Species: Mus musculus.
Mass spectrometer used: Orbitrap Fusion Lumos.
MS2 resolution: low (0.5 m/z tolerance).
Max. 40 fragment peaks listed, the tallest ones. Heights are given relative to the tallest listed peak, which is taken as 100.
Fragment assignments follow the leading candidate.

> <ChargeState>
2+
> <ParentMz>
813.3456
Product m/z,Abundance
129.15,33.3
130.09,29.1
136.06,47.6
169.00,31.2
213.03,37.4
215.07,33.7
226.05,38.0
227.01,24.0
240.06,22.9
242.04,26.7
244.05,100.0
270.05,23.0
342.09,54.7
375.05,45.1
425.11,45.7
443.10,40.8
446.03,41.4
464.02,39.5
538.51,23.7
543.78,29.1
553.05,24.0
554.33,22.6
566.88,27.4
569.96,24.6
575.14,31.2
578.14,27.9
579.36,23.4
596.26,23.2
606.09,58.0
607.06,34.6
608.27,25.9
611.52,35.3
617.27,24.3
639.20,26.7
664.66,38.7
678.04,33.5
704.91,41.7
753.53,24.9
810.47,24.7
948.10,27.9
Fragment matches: no assignments
Peptide call: no peptide assigned